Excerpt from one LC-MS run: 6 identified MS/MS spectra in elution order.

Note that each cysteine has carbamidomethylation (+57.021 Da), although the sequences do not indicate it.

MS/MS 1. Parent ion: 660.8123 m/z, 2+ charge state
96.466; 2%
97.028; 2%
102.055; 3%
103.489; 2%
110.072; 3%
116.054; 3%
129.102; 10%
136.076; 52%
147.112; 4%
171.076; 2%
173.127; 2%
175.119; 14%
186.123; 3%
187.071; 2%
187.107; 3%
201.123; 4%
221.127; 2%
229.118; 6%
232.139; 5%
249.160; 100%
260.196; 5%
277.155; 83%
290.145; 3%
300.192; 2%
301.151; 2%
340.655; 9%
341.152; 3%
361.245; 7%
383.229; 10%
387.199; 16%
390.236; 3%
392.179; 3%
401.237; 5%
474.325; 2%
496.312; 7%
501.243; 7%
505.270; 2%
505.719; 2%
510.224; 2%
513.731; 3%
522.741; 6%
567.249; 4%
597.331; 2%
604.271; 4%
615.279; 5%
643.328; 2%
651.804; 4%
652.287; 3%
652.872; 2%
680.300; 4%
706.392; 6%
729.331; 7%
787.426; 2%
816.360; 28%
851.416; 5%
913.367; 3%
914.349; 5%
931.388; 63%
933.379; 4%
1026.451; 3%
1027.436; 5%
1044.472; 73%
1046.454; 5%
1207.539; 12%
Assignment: IYIDSNNNPDR (0.99)
Marked peaks:
96.466; 2% <?>
97.028; 2% <?>
102.055; 3% <?>
103.489; 2% <?>
110.072; 3% <?>
116.054; 3% <?>
129.102; 10% <?>
136.076; 52% <immonium Y>
147.112; 4% <?>
171.076; 2% <?>
173.127; 2% <?>
175.119; 14% <y1>
186.123; 3% <?>
187.071; 2% <?>
187.107; 3% <?>
201.123; 4% <internal ID-CO>
221.127; 2% <?>
229.118; 6% <internal ID>
232.139; 5% <?>
249.160; 100% <a2>
260.196; 5% <?>
277.155; 83% <b2>
290.145; 3% <y2>
300.192; 2% <?>
301.151; 2% <?>
340.655; 9% <?>
341.152; 3% <?>
361.245; 7% <?>
383.229; 10% <?>
387.199; 16% <y3>
390.236; 3% <b3>
392.179; 3% <internal YID>
401.237; 5% <?>
474.325; 2% <?>
496.312; 7% <?>
501.243; 7% <y4>
505.270; 2% <b4>
505.719; 2% <?>
510.224; 2% <?>
513.731; 3% <y9-H2O^2+>
522.741; 6% <y9^2+>
567.249; 4% <?>
597.331; 2% <?>
604.271; 4% <y10^2+>
615.279; 5% <y5>
643.328; 2% <?>
651.804; 4% <p-H2O^2+>
652.287; 3% <?>
652.872; 2% <?>
680.300; 4% <?>
706.392; 6% <?>
729.331; 7% <y6>
787.426; 2% <?>
816.360; 28% <y7>
851.416; 5% <?>
913.367; 3% <y8-H2O>
914.349; 5% <?>
931.388; 63% <y8>
933.379; 4% <?>
1026.451; 3% <y9-H2O>
1027.436; 5% <y9-NH3>
1044.472; 73% <y9>
1046.454; 5% <?>
1207.539; 12% <y10>

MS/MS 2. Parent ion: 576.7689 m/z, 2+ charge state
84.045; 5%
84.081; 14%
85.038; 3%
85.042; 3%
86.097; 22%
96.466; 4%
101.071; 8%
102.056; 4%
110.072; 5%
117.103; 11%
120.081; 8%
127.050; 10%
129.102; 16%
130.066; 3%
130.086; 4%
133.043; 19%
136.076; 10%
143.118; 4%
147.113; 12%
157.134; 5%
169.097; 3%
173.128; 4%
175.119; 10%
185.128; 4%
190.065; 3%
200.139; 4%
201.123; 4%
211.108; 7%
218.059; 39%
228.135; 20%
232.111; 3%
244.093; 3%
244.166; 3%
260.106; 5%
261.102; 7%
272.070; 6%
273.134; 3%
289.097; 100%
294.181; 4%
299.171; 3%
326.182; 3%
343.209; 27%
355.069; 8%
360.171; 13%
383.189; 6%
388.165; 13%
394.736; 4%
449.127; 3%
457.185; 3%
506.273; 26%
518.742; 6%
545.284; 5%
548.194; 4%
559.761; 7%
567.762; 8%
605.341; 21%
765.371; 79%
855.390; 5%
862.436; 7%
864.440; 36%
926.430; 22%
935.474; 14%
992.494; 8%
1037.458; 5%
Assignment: CGAVCVYPAR (0.99)
Marked peaks:
84.045; 5% <?>
84.081; 14% <?>
85.038; 3% <?>
85.042; 3% <?>
86.097; 22% <?>
96.466; 4% <?>
101.071; 8% <?>
102.056; 4% <?>
110.072; 5% <?>
117.103; 11% <?>
120.081; 8% <?>
127.050; 10% <?>
129.102; 16% <?>
130.066; 3% <?>
130.086; 4% <?>
133.043; 19% <a1>
136.076; 10% <immonium Y>
143.118; 4% <?>
147.113; 12% <?>
157.134; 5% <?>
169.097; 3% <internal PA>
173.128; 4% <?>
175.119; 10% <y1>
185.128; 4% <?>
190.065; 3% <a2>
200.139; 4% <?>
201.123; 4% <?>
211.108; 7% <?>
218.059; 39% <b2>
228.135; 20% <internal GAV>
232.111; 3% <internal VC-CO>
244.093; 3% <?>
244.166; 3% <?>
260.106; 5% <internal VC>
261.102; 7% <a3>
272.070; 6% <?>
273.134; 3% <?>
289.097; 100% <b3>
294.181; 4% <?>
299.171; 3% <?>
326.182; 3% <y3-NH3>
343.209; 27% <y3>
355.069; 8% <?>
360.171; 13% <a4>
383.189; 6% <y6^2+>
388.165; 13% <b4>
394.736; 4% <?>
449.127; 3% <?>
457.185; 3% <?>
506.273; 26% <y4>
518.742; 6% <?>
545.284; 5% <?>
548.194; 4% <b5>
559.761; 7% <?>
567.762; 8% <p-H2O^2+>
605.341; 21% <y5>
765.371; 79% <y6>
855.390; 5% <?>
862.436; 7% <?>
864.440; 36% <y7>
926.430; 22% <?>
935.474; 14% <y8>
992.494; 8% <y9>
1037.458; 5% <?>

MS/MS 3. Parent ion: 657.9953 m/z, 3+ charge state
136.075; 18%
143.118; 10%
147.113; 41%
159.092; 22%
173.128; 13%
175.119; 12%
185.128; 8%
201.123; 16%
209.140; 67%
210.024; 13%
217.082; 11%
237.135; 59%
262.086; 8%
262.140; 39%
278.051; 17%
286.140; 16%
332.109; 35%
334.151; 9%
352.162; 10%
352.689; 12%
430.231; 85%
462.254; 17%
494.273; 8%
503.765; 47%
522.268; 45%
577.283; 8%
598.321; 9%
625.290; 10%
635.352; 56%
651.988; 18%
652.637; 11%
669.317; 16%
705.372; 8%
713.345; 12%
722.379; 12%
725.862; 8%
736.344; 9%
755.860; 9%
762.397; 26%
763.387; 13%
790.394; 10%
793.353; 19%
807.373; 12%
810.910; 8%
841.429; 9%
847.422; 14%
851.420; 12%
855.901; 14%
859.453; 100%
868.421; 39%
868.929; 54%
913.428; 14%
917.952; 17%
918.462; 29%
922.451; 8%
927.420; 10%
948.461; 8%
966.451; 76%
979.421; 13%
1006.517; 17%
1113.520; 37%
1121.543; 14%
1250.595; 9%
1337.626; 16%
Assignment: HVDGLISEDFPGKDTVDK (0.99)
Marked peaks:
136.075; 18% <?>
143.118; 10% <?>
147.113; 41% <y1>
159.092; 22% <?>
173.128; 13% <internal IS-CO>
175.119; 12% <?>
185.128; 8% <?>
201.123; 16% <internal IS>
209.140; 67% <a2>
210.024; 13% <?>
217.082; 11% <internal SE>
237.135; 59% <b2>
262.086; 8% <?>
262.140; 39% <y2>
278.051; 17% <?>
286.140; 16% <internal DGL>
332.109; 35% <internal SED>
334.151; 9% <b3-H2O>
352.162; 10% <b3>
352.689; 12% <b7-H2O^2+>
430.231; 85% <y8^2+>
462.254; 17% <y4>
494.273; 8% <a5>
503.765; 47% <y9^2+>
522.268; 45% <b5>
577.283; 8% <y5>
598.321; 9% <internal PGKDTV>
625.290; 10% <b12-H2O^2+>
635.352; 56% <b6>
651.988; 18% <p-H2O^3+>
652.637; 11% <?>
669.317; 16% <y12^2+>
705.372; 8% <y6>
713.345; 12% <?>
722.379; 12% <b7>
725.862; 8% <y13^2+>
736.344; 9% <?>
755.860; 9% <b14^2+>
762.397; 26% <y7>
763.387; 13% <?>
790.394; 10% <?>
793.353; 19% <?>
807.373; 12% <?>
810.910; 8% <y15^2+>
841.429; 9% <y8-H2O>
847.422; 14% <b16-NH3^2+>
851.420; 12% <b8>
855.901; 14% <?>
859.453; 100% <y8>
868.421; 39% <y16^2+>
868.929; 54% <y16^2+ iso1>
913.428; 14% <b17^2+>
917.952; 17% <y17^2+>
918.462; 29% <?>
922.451; 8% <?>
927.420; 10% <?>
948.461; 8% <?>
966.451; 76% <b9>
979.421; 13% <?>
1006.517; 17% <y9>
1113.520; 37% <b10>
1121.543; 14% <y10>
1250.595; 9% <y11>
1337.626; 16% <y12>

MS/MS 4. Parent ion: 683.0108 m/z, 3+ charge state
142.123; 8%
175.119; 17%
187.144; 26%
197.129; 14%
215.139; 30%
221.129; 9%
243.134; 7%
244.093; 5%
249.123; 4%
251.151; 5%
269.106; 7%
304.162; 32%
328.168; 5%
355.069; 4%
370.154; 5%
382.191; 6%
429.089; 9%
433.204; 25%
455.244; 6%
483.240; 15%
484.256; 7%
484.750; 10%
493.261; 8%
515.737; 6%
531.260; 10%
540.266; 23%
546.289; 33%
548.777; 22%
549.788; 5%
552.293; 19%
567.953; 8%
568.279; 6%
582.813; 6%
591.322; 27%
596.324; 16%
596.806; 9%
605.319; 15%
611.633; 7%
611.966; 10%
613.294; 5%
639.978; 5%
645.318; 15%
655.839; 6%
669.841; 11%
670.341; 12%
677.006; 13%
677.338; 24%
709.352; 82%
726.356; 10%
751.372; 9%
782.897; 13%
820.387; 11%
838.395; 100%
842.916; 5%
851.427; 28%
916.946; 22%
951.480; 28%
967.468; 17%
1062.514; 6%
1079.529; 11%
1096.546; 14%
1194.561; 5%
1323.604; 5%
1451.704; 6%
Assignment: ITMHIKEDQIEYLEER (0.99)
Marked peaks:
142.123; 8% <?>
175.119; 17% <y1>
187.144; 26% <a2>
197.129; 14% <b2-H2O>
215.139; 30% <b2>
221.129; 9% <?>
243.134; 7% <internal IE>
244.093; 5% <internal DQ>
249.123; 4% <?>
251.151; 5% <internal HI>
269.106; 7% <internal MH>
304.162; 32% <y2>
328.168; 5% <b3-H2O>
355.069; 4% <?>
370.154; 5% <internal TMH>
382.191; 6% <internal MHI>
429.089; 9% <?>
433.204; 25% <y3>
455.244; 6% <a4>
483.240; 15% <b4>
484.256; 7% <?>
484.750; 10% <b8^2+>
493.261; 8% <?>
515.737; 6% <?>
531.260; 10% <?>
540.266; 23% <?>
546.289; 33% <y4>
548.777; 22% <b9^2+>
549.788; 5% <?>
552.293; 19% <?>
567.953; 8% <y13^3+>
568.279; 6% <?>
582.813; 6% <?>
591.322; 27% <?>
596.324; 16% <b5>
596.806; 9% <b10-NH3^2+>
605.319; 15% <b10^2+>
611.633; 7% <y14^3+>
611.966; 10% <y14^3+ iso1>
613.294; 5% <?>
639.978; 5% <?>
645.318; 15% <y15^3+>
655.839; 6% <?>
669.841; 11% <b11^2+>
670.341; 12% <b11^2+ iso1>
677.006; 13% <p-H2O^3+>
677.338; 24% <p-NH3^3+>
709.352; 82% <y5>
726.356; 10% <y11^2+>
751.372; 9% <b12^2+>
782.897; 13% <y12^2+>
820.387; 11% <y6-H2O>
838.395; 100% <y6>
842.916; 5% <y13-NH3^2+>
851.427; 28% <y13^2+>
916.946; 22% <y14^2+>
951.480; 28% <y7>
967.468; 17% <y15^2+>
1062.514; 6% <y8-NH3>
1079.529; 11% <y8>
1096.546; 14% <b9>
1194.561; 5% <y9>
1323.604; 5% <y10>
1451.704; 6% <y11>

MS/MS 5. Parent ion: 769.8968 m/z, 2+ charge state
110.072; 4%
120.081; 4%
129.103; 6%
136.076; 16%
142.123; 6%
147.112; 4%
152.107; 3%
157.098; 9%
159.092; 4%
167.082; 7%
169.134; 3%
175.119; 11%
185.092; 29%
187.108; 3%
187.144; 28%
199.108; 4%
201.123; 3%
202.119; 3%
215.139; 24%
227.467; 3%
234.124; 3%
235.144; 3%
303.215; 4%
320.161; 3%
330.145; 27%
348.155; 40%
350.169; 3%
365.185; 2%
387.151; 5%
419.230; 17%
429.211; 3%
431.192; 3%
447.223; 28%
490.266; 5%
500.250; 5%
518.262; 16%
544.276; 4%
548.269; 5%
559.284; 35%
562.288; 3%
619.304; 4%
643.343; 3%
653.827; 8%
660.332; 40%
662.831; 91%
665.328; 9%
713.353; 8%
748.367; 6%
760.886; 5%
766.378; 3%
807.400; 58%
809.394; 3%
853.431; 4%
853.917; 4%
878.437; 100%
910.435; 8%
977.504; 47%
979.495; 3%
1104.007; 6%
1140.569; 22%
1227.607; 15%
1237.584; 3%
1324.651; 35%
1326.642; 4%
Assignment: ITPSYVAFTPTGER (0.99)
Marked peaks:
110.072; 4% <?>
120.081; 4% <immonium F>
129.103; 6% <?>
136.076; 16% <immonium Y>
142.123; 6% <?>
147.112; 4% <?>
152.107; 3% <?>
157.098; 9% <internal PS-CO>
159.092; 4% <?>
167.082; 7% <internal PS-H2O>
169.134; 3% <?>
175.119; 11% <y1>
185.092; 29% <internal PS>
187.108; 3% <?>
187.144; 28% <a2>
199.108; 4% <internal TP>
201.123; 3% <?>
202.119; 3% <?>
215.139; 24% <b2>
227.467; 3% <?>
234.124; 3% <?>
235.144; 3% <?>
303.215; 4% <?>
320.161; 3% <internal AFT>
330.145; 27% <internal PSY-H2O>
348.155; 40% <internal PSY>
350.169; 3% <internal SYV>
365.185; 2% <?>
387.151; 5% <?>
419.230; 17% <internal VAFT>
429.211; 3% <?>
431.192; 3% <?>
447.223; 28% <internal PSYV>
490.266; 5% <?>
500.250; 5% <?>
518.262; 16% <internal PSYVA>
544.276; 4% <b5-H2O>
548.269; 5% <?>
559.284; 35% <y5>
562.288; 3% <b5>
619.304; 4% <?>
643.343; 3% <b6-H2O>
653.827; 8% <y12-H2O^2+>
660.332; 40% <y6>
662.831; 91% <y12^2+>
665.328; 9% <internal PSYVAF>
713.353; 8% <y13^2+>
748.367; 6% <?>
760.886; 5% <p-H2O^2+>
766.378; 3% <?>
807.400; 58% <y7>
809.394; 3% <?>
853.431; 4% <?>
853.917; 4% <?>
878.437; 100% <y8>
910.435; 8% <?>
977.504; 47% <y9>
979.495; 3% <?>
1104.007; 6% <?>
1140.569; 22% <y10>
1227.607; 15% <y11>
1237.584; 3% <?>
1324.651; 35% <y12>
1326.642; 4% <?>

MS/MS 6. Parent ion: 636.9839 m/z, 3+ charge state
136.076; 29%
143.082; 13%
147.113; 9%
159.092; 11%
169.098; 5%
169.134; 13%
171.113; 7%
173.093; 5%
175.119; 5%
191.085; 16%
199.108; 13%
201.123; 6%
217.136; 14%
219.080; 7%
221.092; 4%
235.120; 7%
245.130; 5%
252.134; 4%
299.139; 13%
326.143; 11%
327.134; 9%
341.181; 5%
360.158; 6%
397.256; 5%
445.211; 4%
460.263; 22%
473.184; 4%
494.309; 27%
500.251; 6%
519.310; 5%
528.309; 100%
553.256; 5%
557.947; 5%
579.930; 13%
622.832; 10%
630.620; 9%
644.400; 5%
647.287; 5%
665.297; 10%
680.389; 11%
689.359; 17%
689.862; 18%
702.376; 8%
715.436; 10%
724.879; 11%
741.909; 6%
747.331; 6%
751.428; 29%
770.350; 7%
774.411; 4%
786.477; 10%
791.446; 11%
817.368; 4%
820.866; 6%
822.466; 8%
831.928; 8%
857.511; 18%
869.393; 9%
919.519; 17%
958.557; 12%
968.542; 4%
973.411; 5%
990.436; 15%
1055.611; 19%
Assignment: YGPSIM(+15.99)PGGNPAAWPHIK (0.99)
Marked peaks:
136.076; 29% <immonium Y>
143.082; 13% <?>
147.113; 9% <y1>
159.092; 11% <immonium W>
169.098; 5% <?>
169.134; 13% <?>
171.113; 7% <?>
173.093; 5% <?>
175.119; 5% <?>
191.085; 16% <?>
199.108; 13% <?>
201.123; 6% <?>
217.136; 14% <?>
219.080; 7% <?>
221.092; 4% <b2>
235.120; 7% <?>
245.130; 5% <?>
252.134; 4% <?>
299.139; 13% <?>
326.143; 11% <?>
327.134; 9% <?>
341.181; 5% <?>
360.158; 6% <?>
397.256; 5% <y3>
445.211; 4% <internal PSIM(+15.99)>
460.263; 22% <y8^2+>
473.184; 4% <?>
494.309; 27% <y4>
500.251; 6% <b5-H2O>
519.310; 5% <?>
528.309; 100% <?>
553.256; 5% <?>
557.947; 5% <?>
579.930; 13% <?>
622.832; 10% <y12^2+>
630.620; 9% <?>
644.400; 5% <?>
647.287; 5% <b6-H2O>
665.297; 10% <b6>
680.389; 11% <y5>
689.359; 17% <?>
689.862; 18% <?>
702.376; 8% <?>
715.436; 10% <?>
724.879; 11% <?>
741.909; 6% <?>
747.331; 6% <?>
751.428; 29% <y6>
770.350; 7% <?>
774.411; 4% <?>
786.477; 10% <?>
791.446; 11% <?>
817.368; 4% <?>
820.866; 6% <?>
822.466; 8% <y7>
831.928; 8% <?>
857.511; 18% <?>
869.393; 9% <?>
919.519; 17% <y8>
958.557; 12% <?>
968.542; 4% <?>
973.411; 5% <b10-NH3>
990.436; 15% <b10>
1055.611; 19% <?>

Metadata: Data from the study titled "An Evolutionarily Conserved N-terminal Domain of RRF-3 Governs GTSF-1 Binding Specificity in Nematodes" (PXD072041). Species listed for the study: Caenorhabditis briggsae and Pristionchus pacificus. The proteins underwent trypsin digestion. Fragmentation by HCD; spectra measured on Q Exactive Plus.